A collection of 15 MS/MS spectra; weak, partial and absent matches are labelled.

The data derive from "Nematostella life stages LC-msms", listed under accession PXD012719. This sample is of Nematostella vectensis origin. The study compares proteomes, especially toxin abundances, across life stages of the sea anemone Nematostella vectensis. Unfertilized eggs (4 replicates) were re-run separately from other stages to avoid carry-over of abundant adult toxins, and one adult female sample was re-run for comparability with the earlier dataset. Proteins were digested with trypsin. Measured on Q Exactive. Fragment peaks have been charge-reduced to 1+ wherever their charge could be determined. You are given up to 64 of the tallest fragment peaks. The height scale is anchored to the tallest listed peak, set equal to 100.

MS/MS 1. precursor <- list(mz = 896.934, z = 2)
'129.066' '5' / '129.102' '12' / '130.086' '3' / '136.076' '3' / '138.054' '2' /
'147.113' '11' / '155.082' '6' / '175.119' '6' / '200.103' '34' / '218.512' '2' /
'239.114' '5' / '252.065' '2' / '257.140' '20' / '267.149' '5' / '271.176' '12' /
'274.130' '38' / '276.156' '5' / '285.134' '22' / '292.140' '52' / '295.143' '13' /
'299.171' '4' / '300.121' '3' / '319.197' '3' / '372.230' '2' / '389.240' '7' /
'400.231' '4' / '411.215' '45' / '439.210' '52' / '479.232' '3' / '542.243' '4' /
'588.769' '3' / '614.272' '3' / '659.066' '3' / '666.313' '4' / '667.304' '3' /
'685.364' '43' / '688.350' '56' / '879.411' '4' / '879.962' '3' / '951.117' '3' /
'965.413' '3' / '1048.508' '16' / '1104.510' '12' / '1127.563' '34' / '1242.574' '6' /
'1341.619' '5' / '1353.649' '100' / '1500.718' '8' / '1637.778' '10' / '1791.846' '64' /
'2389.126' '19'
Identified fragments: 147.113 is y1+ +K, 276.156 is y2+ +E, 389.240 is y3+ +I, 688.350 is y6+ +PSD, 1127.563 is y10+, 1353.649 is y12+ +PE, 1500.718 is y13+ +F, 1637.778 is y14+ +H, 155.082 is b2+ +GP, 292.140 is b3+ +H, 439.210 is b4+ +F, 1104.510 is b10+, 129.102 is y1-H2O+, 130.086 is y1-NH3+, 274.130 is b3-H2O+, 411.215 is a4+, 1791.846 is parent+, 257.140 is internal-HF-CO, 285.134 is internal-HF, 300.121 is internal-DPS, 542.243 is internal-PSDIE, 666.313 is internal-PEPLND
Interpretation: GPHFPEPLNDPSDIEK as its M+1 isotope
Confidence: 99%
Chemical formula: C80H118N20O27
Calculated monoisotopic mass: 1790.8475 Da
Protein: Uroporphyrinogen decarboxylase (NEMVEDRAFT_v1g190553, A7SJQ0)
Order taken from the database: G1-P2, P5-E6, P7-D10, P11-D13

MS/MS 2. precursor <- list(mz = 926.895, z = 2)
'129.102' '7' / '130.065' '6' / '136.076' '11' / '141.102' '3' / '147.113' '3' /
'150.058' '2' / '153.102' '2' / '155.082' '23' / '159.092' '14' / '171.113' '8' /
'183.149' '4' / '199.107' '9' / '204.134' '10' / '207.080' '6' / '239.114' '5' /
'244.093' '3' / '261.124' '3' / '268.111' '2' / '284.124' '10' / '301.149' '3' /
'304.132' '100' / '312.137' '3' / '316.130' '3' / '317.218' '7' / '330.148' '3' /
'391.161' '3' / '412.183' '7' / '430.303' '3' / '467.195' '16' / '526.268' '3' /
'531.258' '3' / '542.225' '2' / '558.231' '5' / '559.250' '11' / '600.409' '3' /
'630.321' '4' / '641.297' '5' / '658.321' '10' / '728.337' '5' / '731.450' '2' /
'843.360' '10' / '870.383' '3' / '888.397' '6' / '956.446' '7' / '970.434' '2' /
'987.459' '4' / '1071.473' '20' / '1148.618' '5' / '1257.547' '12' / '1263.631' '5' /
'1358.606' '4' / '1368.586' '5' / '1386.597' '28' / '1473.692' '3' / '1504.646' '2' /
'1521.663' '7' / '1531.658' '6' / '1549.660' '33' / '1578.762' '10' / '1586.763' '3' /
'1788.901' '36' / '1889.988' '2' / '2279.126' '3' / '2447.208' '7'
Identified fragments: 150.058 is y1+ +M, 207.080 is y2+ +G, 304.132 is y3+ +P, 467.195 is y4+ +Y, 239.114 is b2+ +TH, 558.231 is b5+ +GFD, 728.337 is b7+ +GL, 843.360 is b8+ +D, 956.446 is b9+ +L, 1071.473 is b10+ +D, 1257.547 is b11+ +W, 1386.597 is b12+ +E, 1549.660 is b13+ +Y, 1368.586 is b12-H2O+, 1531.658 is b13-H2O+, 1358.606 is a12+, 1521.663 is a13+, 155.082 is internal-PG, 171.113 is internal-GL, 261.124 is internal-YP, 316.130 is internal-WE, 136.076 is imm. Y, 159.092 is imm. W
Interpretation: THGFDGLDLDWEYPGM
Confidence: 99%
Chemical formula: C84H113N19O27S
Calculated monoisotopic mass: 1851.7774 Da
Order taken from the database: T1-H2, G3-D5, G6-L7

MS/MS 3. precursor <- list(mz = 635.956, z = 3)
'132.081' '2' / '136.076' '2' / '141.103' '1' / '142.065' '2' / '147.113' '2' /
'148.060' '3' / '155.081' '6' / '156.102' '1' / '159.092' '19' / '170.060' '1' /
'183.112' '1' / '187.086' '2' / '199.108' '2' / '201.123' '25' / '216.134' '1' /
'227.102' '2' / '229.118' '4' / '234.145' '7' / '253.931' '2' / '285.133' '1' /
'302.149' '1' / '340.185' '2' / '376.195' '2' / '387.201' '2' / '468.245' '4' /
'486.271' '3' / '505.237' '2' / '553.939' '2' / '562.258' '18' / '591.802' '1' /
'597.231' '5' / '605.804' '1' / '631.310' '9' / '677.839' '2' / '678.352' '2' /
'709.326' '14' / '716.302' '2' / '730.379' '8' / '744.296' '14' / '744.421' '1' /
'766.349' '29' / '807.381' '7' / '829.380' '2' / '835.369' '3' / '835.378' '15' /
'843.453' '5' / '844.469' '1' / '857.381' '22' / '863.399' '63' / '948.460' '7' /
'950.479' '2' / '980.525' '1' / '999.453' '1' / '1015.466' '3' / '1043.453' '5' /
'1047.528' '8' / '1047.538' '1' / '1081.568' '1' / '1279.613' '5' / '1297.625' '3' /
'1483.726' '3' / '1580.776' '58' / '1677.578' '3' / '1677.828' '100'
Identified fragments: 376.195 is y3+ +NSR, 505.237 is y4+ +E, 562.258 is y5+ +G, 709.326 is y6+ +F, 766.349 is y7+ +G, 863.399 is y8+ +P, 597.231 is b5+, 744.296 is b6+ +F, 857.381 is b7+ +L, 1043.453 is b8+ +W, 716.302 is a6+, 829.380 is a7+, 1015.466 is a8+, 302.149 is internal-PGF, 159.092 is imm. W
Interpretation: DNTEHFLWPGFGENSR
Confidence: 99%
Chemical formula: C85H116N24O27
Calculated monoisotopic mass: 1904.8442 Da
Protein: phosphoenolpyruvate carboxykinase (GTP) (NEMVEDRAFT_v1g166171, A7S417)
Order taken from the database: D1-H5, N14-R16

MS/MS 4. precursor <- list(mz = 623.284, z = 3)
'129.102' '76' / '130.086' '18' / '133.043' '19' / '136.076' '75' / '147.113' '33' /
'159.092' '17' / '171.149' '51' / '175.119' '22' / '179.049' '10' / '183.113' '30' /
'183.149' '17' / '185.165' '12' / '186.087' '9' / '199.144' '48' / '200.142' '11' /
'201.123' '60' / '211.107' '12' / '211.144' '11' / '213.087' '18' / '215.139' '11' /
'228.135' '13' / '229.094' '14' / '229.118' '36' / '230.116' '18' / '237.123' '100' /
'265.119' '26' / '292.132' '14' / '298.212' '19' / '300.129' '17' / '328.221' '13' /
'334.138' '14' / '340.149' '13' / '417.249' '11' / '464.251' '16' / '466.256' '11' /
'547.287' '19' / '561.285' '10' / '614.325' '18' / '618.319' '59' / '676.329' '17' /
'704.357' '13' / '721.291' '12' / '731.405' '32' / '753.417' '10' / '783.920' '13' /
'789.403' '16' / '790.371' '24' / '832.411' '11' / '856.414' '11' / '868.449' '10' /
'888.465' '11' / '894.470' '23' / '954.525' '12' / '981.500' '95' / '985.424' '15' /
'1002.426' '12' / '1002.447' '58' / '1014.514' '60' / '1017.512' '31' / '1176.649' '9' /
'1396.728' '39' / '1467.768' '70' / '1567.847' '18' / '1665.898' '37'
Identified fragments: 147.113 is y1+ +K, 417.249 is y5+, 676.329 is y8+ +GSD, 790.371 is y9+ +N, 1002.447 is y11+ +PD, 130.086 is y1-NH3+, 201.123 is y2-NH3+, 985.424 is y11-NH3+, 129.102 is a2+, 133.043 is imm. C(cam)
Interpretation: VGC[Carbamidomethyl]FALSEPDNGSDAGAAK as its M+2 isotope
Confidence: 90%
Chemical formula: C77H120N22O30S
Calculated monoisotopic mass: 1864.8261 Da
Protein: Short-chain specific acyl-CoA dehydrogenase, mitochondrial (NEMVEDRAFT_v1g179716, A7RMA8)
Order taken from the database: V1-E8, P9-D10, G12-D14, A15-A18

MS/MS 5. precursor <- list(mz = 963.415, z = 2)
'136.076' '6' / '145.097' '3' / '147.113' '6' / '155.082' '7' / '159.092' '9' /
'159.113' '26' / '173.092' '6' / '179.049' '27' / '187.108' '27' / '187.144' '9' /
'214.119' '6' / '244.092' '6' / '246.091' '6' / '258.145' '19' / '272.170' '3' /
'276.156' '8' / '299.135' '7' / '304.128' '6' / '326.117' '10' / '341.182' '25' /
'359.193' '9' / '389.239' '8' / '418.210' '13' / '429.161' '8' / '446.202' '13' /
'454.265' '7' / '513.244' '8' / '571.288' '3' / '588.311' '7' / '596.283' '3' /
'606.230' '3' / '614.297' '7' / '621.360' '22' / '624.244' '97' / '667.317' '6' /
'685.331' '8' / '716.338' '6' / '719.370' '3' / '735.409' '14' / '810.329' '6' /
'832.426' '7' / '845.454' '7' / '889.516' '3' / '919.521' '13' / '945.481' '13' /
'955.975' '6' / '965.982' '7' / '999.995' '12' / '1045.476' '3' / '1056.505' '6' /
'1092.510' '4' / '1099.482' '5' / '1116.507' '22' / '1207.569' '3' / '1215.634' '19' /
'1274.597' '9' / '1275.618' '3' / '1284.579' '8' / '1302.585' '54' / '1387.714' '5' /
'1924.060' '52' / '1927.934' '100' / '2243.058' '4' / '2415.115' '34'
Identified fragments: 179.049 is y1+ +C[Carbamidomethyl], 326.117 is y2+ +F, 624.244 is y6+, 810.329 is y7+ +W, 716.338 is b7+, 1045.476 is b11+, 1116.507 is b12+ +A, 1302.585 is b13+ +W, 606.230 is y6-H2O+, 1099.482 is b12-NH3+, 1284.579 is b13-H2O+, 1274.597 is a13+, 299.135 is internal-PGSG, 446.202 is internal-PGSGF, 136.076 is imm. Y, 159.092 is imm. W
Interpretation: GSGYTLHGTNGAWPGSGFC[Carbamidomethyl]
Confidence: 90%
Chemical formula: C84H116N24O27S
Calculated monoisotopic mass: 1924.8162 Da
Protein: 3-keto-disaccharide hydrolase domain-containing protein (NEMVEDRAFT_v1g246689, A7SQ30)
Order taken from the database: G1-H7, G8-G11, P14-G17

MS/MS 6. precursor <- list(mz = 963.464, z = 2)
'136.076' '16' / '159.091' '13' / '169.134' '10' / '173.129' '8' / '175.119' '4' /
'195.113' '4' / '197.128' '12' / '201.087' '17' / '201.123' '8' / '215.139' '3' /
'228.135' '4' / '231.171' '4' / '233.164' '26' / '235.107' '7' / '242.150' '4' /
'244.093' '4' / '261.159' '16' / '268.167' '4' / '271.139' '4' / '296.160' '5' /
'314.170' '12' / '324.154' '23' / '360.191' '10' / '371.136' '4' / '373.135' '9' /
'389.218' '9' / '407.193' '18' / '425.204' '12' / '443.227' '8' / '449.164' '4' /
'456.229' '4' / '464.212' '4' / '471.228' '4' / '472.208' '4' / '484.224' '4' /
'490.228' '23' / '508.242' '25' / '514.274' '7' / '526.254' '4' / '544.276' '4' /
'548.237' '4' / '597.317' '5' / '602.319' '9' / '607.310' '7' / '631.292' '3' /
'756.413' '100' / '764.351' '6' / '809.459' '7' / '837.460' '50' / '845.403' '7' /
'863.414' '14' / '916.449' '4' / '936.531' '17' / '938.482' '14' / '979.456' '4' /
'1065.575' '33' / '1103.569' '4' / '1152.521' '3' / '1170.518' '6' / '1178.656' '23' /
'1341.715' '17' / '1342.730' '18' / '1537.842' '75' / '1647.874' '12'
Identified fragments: 231.171 is y2+ +VL, 756.413 is y7+, 916.449 is y8+ +C[Carbamidomethyl], 201.087 is b2+ +EA, 314.170 is b3+ +I, 764.351 is b7+, 863.414 is b8+ +V, 1170.518 is b10+ +FC[Carbamidomethyl], 296.160 is b3-H2O+, 443.227 is b4-H2O+, 544.276 is b5-H2O+, 845.403 is b8-H2O+, 1152.521 is b10-H2O+, 324.154 is internal-PPE, 425.204 is internal-PPET, 526.254 is internal-PPETT
Interpretation: EAIFTSDVFC[Carbamidomethyl]PPETTVL
Confidence: 90%
Chemical formula: C87H132N18O29S
Calculated monoisotopic mass: 1924.9128 Da
Protein: FERM domain-containing protein (NEMVEDRAFT_v1g247943, A7SXF9)
Order taken from the database: E1-A2, F4-D7, P11-T15, V16-L17

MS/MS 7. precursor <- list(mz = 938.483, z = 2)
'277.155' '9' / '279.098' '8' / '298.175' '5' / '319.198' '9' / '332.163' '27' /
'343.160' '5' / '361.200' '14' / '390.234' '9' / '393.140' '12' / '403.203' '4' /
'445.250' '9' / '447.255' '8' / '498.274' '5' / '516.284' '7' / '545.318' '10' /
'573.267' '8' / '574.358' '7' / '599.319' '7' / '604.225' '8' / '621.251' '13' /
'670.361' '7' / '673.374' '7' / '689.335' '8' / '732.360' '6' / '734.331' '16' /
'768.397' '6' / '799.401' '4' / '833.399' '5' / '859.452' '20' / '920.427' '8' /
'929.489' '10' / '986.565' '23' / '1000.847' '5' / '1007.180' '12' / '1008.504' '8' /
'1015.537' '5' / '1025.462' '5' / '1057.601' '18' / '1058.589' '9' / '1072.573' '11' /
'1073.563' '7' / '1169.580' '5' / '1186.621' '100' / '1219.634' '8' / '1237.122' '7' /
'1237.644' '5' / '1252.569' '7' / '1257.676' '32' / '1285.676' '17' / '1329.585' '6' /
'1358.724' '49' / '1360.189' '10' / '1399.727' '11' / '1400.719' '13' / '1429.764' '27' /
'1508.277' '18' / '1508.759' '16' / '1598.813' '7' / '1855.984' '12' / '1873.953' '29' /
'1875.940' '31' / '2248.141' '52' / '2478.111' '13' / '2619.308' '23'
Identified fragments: 361.200 is y2+ +WR, 545.318 is y4+ +AI, 673.374 is y5+ +Q, 859.452 is y6+ +W, 1015.537 is y8+ +GV, 1072.573 is y9+ +G, 1186.621 is y10+ +N, 1285.676 is y11+ +V, 1399.727 is y12+ +N, 1598.813 is y14+ +AQ, 277.155 is b2+ +YI, 1169.580 is y10-NH3+, 573.267 is b5-NH3+, 929.489 is parent-NH3++, 1400.719 is y12+ isotope
Interpretation: YIAQNVNGGVWQAIWR as its M+1 isotope
Confidence: 85%
Chemical formula: C87H127N25O22
Calculated monoisotopic mass: 1873.9588 Da
Protein: Right handed beta helix domain-containing protein (NEMVEDRAFT_v1g170503, A7SGU4)
Order taken from the database: Y1-I2, A3-Q4, G9-V10, A13-I14, W15-R16

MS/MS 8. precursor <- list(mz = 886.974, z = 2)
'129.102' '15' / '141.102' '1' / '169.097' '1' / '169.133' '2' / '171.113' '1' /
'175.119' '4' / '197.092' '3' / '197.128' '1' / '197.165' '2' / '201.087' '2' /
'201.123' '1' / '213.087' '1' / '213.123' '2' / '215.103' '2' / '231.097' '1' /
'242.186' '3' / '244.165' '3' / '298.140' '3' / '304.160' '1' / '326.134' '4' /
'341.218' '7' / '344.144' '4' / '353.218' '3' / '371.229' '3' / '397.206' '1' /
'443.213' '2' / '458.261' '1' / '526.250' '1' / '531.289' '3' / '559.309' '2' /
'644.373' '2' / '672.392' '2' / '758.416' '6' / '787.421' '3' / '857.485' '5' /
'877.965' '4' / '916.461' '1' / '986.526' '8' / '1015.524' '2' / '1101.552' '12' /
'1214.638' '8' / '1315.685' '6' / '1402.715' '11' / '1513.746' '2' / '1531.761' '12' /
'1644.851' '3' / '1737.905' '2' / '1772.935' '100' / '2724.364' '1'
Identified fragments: 175.119 is y1+ +R, 304.160 is y2+ +E, 531.289 is y4+ +NL, 644.373 is y5+ +L, 758.416 is y6+ +N, 857.485 is y7+ +V, 986.526 is y8+ +E, 1101.552 is y9+ +D, 1214.638 is y10+ +L, 1315.685 is y11+ +T, 1402.715 is y12+ +S, 1531.761 is y13+ +E, 1644.851 is y14+ +L, 242.186 is b2+ +KL, 371.229 is b3+ +E, 458.261 is b4+ +S, 559.309 is b5+ +T, 672.392 is b6+ +L, 787.421 is b7+ +D, 916.461 is b8+ +E, 1015.524 is b9+ +V, 1513.746 is y13-H2O+, 353.218 is b3-H2O+, 877.965 is parent-H2O++, 1772.935 is parent+, 326.134 is internal-DEV-H2O, 341.218 is internal-LNL, 344.144 is internal-DEV
Interpretation: KLESTLDEVNLNLER
Confidence: 99%
Chemical formula: C75H129N21O28
Calculated monoisotopic mass: 1771.9316 Da
Protein: Myosin motor domain-containing protein (NEMVEDRAFT_v1g60683, A7RUF8)
Order taken from the database: N12-L13

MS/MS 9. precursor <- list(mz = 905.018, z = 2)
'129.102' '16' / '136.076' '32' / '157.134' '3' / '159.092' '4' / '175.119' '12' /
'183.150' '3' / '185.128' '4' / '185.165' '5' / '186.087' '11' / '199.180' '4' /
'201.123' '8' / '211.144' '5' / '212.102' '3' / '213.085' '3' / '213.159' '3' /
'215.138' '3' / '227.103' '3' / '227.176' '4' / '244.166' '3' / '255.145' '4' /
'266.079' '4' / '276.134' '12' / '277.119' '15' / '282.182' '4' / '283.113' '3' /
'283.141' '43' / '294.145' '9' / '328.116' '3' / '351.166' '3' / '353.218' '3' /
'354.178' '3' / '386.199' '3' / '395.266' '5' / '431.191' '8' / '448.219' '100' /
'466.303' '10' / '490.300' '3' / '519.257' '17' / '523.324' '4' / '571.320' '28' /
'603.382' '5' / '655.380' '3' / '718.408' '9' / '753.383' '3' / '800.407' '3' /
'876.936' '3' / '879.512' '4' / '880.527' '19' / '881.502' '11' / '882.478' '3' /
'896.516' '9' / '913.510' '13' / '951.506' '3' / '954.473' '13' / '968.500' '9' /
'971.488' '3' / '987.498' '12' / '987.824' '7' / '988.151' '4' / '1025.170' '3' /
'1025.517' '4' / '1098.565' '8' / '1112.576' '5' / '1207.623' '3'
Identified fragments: 294.145 is y2+ +QF, 351.166 is y3+ +G, 448.219 is y4+ +P, 519.257 is y5+ +A, 913.510 is y9+, 655.380 is b7+, 896.516 is b10+ +LGA, 276.134 is y2-H2O+, 277.119 is y2-NH3+, 431.191 is y4-NH3+, 353.218 is b4-H2O+, 129.102 is a2+, 282.182 is internal-PAL, 283.141 is internal-PGQ, 354.178 is internal-APGQ, 395.266 is internal-PALL, 466.303 is internal-PALLA
Interpretation: GVLTANVLGAPALLAPGQF
Confidence: 85%
Chemical formula: C84H137N21O23
Calculated monoisotopic mass: 1808.0196 Da
Order taken from the database: G1-V7, L8-A10, P11-L14, Q18-F19

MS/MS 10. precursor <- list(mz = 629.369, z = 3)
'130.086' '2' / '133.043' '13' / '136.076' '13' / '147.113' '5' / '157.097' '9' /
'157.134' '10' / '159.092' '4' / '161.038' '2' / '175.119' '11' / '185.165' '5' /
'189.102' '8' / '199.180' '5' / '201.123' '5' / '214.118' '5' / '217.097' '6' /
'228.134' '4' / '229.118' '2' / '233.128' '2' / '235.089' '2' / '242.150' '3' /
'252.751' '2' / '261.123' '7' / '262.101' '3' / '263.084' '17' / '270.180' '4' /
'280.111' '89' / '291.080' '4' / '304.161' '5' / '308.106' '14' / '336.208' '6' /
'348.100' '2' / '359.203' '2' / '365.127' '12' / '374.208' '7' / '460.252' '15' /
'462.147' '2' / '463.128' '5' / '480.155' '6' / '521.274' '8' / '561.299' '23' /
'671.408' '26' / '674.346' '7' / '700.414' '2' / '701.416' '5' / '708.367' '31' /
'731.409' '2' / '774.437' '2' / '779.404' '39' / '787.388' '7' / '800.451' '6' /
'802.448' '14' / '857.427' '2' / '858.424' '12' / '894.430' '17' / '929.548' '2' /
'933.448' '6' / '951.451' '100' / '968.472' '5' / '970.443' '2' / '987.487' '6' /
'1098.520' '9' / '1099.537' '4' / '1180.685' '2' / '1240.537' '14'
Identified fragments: 147.113 is y1+ +K, 671.408 is y6+, 336.208 is y6++, 800.451 is y7+ +E, 1180.685 is y11+, 802.448 is b7+, 130.086 is y1-NH3+, 157.134 is a2+, 136.076 is imm. Y
Interpretation: AIPYLFPLAVEPSLNLK as its M+1 isotope
Confidence: 40%

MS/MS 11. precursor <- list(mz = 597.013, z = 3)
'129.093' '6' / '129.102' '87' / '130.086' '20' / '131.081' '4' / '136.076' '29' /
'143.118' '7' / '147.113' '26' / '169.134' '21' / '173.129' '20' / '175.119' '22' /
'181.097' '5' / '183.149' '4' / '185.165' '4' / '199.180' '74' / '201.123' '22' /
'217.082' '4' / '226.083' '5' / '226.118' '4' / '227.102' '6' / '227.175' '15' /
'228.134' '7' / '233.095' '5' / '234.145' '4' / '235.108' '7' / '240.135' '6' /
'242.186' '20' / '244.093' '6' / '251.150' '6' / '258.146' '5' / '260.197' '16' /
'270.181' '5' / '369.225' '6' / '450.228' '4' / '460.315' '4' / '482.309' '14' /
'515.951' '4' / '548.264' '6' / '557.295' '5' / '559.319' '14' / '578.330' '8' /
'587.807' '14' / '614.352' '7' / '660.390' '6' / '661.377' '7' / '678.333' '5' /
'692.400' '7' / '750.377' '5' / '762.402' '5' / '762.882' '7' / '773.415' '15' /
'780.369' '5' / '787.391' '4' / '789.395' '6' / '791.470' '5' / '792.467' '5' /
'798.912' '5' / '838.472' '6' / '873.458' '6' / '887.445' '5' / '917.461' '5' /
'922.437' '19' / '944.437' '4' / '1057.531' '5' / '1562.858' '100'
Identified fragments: 147.113 is y1+ +K, 260.197 is y2+ +L, 460.315 is y4+ +TV, 692.400 is y6+ +TM, 791.470 is y7+ +V, 660.390 is y11++, 1562.858 is y13+ +NE, 838.472 is y14++ +I, 559.319 is y14+++, 227.175 is b2+ +LI, 129.102 is y1-H2O+, 130.086 is y1-NH3+, 242.186 is y2-H2O+, 773.415 is y13-NH3++, 199.180 is a2+
Interpretation: LINEKNTK[Carbamidomethyl]VTMTVLK
Confidence: 40%
Lower-ranked matches: LINEK[Carbamidomethyl]NTKVTMTVLK 30%

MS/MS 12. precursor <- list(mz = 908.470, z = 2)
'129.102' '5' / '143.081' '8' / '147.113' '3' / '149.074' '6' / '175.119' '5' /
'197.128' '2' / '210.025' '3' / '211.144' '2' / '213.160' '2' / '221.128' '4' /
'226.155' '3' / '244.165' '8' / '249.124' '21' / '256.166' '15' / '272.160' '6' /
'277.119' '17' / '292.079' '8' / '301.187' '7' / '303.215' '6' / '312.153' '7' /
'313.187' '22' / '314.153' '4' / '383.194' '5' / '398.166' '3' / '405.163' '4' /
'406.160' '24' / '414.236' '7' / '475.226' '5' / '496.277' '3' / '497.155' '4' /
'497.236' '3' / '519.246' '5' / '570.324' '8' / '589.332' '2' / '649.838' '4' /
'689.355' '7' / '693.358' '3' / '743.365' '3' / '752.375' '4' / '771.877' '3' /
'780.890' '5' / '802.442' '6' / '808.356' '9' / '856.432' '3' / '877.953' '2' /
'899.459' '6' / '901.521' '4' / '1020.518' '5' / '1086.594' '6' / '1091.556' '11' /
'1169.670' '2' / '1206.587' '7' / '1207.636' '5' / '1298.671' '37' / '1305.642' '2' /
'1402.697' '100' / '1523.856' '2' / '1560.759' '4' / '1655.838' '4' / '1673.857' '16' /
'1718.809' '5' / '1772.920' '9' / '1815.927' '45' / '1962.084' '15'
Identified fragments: 147.113 is y1+ +K, 303.215 is y2+ +R, 808.356 is y6+, 1020.518 is y8+ +IV, 1091.556 is y9+ +A, 1206.587 is y10+ +D, 1305.642 is y11+ +V, 1402.697 is y12+ +P, 752.375 is y13++ +T, 1560.759 is y14+ +G, 780.890 is y14++, 1673.857 is y15+ +L, 143.081 is b1+ +[Carbamyl]-V, 256.166 is b2+ +L, 313.187 is b3+ +G, 414.236 is b4+ +T, 129.102 is y1-H2O+, 743.365 is y13-H2O++, 771.877 is y14-H2O++, 1655.838 is y15-H2O+, 899.459 is parent-H2O++, 1815.927 is parent+, 197.128 is internal-PV, 213.160 is internal-IV, 272.160 is internal-LGT, 312.153 is internal-PVD, 383.194 is internal-PVDA, 496.277 is internal-PVDAI
Interpretation: [Carbamyl]-VLGTPVDAIVC[Carbamidomethyl]TEDRK
Confidence: 85%
Chemical formula: C76H130N22O27S
Calculated monoisotopic mass: 1814.9196 Da
Order taken from the database: I9-V10, C11-D14

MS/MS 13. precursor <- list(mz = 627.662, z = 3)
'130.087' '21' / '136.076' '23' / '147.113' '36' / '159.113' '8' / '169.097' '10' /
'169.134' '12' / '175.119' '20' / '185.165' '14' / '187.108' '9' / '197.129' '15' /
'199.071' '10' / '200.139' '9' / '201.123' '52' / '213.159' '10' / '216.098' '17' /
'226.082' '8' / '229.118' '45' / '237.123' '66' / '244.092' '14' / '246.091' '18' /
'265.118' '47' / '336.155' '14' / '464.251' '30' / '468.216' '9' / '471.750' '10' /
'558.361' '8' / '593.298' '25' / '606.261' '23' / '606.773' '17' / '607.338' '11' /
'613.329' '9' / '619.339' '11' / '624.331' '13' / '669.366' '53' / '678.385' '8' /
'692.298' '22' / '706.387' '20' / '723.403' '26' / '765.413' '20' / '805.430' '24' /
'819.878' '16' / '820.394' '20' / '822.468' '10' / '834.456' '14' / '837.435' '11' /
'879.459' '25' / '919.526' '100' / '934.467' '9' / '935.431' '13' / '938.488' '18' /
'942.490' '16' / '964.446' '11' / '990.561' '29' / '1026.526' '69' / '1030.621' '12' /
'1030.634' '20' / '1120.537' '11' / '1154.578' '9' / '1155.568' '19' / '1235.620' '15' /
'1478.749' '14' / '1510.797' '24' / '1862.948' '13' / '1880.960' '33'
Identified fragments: 147.113 is y1+ +K, 805.430 is y7+, 942.490 is y8+ +H, 471.750 is y8++, 130.087 is y1-NH3+, 706.387 is b7-H2O+
Interpretation: [Carbamyl]-GGIKIDPSQHSVTELEK
Confidence: 30%

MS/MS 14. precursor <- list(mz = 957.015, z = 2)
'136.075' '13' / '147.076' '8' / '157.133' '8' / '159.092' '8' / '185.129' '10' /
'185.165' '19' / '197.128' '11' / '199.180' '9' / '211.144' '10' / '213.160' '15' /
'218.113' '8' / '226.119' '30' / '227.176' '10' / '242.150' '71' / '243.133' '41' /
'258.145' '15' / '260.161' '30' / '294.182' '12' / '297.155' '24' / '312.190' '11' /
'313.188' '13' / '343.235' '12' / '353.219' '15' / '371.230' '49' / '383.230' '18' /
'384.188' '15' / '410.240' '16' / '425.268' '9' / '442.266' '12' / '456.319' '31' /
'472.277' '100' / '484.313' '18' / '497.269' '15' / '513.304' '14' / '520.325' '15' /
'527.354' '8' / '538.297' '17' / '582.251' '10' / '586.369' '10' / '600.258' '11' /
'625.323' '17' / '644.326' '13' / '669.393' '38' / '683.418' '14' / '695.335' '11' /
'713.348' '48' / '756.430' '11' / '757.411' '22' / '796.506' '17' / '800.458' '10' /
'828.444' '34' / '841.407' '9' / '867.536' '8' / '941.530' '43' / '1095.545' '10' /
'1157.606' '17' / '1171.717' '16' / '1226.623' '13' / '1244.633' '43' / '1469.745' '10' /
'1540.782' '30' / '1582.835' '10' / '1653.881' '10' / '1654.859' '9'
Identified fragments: 260.161 is y2+ +QL, 669.393 is y6+, 756.430 is y7+ +S, 185.129 is b2+ +AL, 442.266 is b4+ +KE, 513.304 is b5+ +A, 828.444 is b8+ +SDI, 941.530 is b9+ +I, 1157.606 is b11+ +SE, 1244.633 is b12+ +S, 1469.745 is b14+ +PQ, 1540.782 is b15+ +A, 1653.881 is b16+ +L, 242.150 is y2-H2O+, 243.133 is y2-NH3+, 1226.623 is b12-H2O+, 157.133 is a2+, 297.155 is internal-PQA, 313.188 is internal-QAL, 353.219 is internal-LKE-H2O, 371.230 is internal-LKE, 384.188 is internal-SPQA, 410.240 is internal-PQAL, 538.297 is internal-PQALQ
Interpretation: ALKEASDIISESPQALQL
Confidence: 99%
Chemical formula: C83H141N21O30
Calculated monoisotopic mass: 1912.0153 Da
Protein: Band 7 domain-containing protein (NEMVEDRAFT_v1g98373, A7RZ14)
Order taken from the database: A1-L2, K3-E4, S6-I8, S10-E11, P13-Q14, Q17-L18

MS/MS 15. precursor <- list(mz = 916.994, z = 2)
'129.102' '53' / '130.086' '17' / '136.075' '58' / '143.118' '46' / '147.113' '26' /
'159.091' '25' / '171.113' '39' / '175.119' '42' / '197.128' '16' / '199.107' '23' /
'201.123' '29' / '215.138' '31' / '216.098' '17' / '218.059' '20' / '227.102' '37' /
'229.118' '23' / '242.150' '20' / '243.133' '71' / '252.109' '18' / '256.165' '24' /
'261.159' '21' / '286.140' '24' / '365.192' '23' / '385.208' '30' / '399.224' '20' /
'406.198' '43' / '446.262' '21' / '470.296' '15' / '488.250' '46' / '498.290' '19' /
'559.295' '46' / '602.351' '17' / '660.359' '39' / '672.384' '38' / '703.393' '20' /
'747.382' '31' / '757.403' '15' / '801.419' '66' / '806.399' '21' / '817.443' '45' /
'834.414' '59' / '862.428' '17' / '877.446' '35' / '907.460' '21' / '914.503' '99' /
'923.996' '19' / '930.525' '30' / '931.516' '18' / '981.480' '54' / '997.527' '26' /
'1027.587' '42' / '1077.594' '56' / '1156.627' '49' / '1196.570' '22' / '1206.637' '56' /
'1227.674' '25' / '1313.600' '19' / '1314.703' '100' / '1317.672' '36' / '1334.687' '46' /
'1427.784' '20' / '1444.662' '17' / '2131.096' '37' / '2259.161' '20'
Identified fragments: 147.113 is y1+ +K, 446.262 is y4+ +DIA, 602.351 is y6+ +GV, 703.393 is y7+ +T, 817.443 is y8+ +N, 930.525 is y9+ +L, 1077.594 is y10+ +F, 1206.637 is y11+ +E, 1334.687 is y12+ +Q, 171.113 is b2+ +GI, 385.208 is b4+ +VD, 498.290 is b5+ +L, 129.102 is y1-H2O+, 130.086 is y1-NH3+, 201.123 is y2-NH3+, 1317.672 is y12-NH3+, 997.527 is b9-H2O+, 143.118 is a2+, 470.296 is a5+, 399.224 is internal-VDIA
Interpretation: GIVDLQEFLNTGVDIAK as its M+1 isotope
Confidence: 99%
Chemical formula: C82H134N20O27
Calculated monoisotopic mass: 1830.9727 Da
Protein: Inositol-1-monophosphatase (NEMVEDRAFT_v1g166138, A7S400)
Order taken from the database: G1-I2, V3-D4, G12-V13, D14-A16